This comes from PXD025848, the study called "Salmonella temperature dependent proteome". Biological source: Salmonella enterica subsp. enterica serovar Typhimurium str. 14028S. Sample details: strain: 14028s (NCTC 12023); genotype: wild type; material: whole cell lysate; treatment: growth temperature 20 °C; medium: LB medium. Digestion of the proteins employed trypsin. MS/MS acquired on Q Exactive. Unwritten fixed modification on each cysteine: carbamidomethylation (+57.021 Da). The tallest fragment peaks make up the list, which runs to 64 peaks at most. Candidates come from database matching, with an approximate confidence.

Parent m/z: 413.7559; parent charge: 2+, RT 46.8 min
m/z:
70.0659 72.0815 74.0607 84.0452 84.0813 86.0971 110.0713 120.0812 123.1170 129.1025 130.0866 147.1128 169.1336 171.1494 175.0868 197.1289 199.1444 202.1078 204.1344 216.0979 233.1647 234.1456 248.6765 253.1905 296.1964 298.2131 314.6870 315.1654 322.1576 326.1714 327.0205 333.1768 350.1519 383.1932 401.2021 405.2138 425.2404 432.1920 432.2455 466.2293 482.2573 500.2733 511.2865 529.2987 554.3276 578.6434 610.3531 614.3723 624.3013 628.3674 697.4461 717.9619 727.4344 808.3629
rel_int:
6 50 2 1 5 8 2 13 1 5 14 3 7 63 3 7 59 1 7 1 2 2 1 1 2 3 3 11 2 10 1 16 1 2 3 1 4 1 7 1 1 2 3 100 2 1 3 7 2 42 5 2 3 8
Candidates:
1) VVVPVEGK (0.99)
PTMs: none
Calculated monoisotopic mass: 825.4960 Da
Mass error: +1.5 ppm
Precursor neutral mass: 825.497 Da
Fragment ions: 147.1128 [y1+]; 204.1344 [y2+]; 333.1768 [y3+]; 432.2455 [y4+]; 529.2987 [y5+]; 628.3674 [y6+]; 314.6870 [y6++]; 727.4344 [y7+]; 199.1444 [b2+]; 298.2131 [b3+]; 129.1025 [y1-H2O+]; 130.0866 [y1-NH3+]; 315.1654 [y3-H2O+]; 511.2865 [y5-H2O+]; 610.3531 [y6-H2O+]; 171.1494 [a2+]; 169.1336 [int. VP-CO]; 197.1289 [int. VP]; 296.1964 [int. VVP]; 326.1714 [int. PVE]; 383.1932 [int. PVEG]; 425.2404 [int. VPVE]; 70.0659 [imm(P)]; 72.0815 [imm(V)]; 84.0452 [imm(E-H2O)]; 84.0813 [imm(K-NH3)]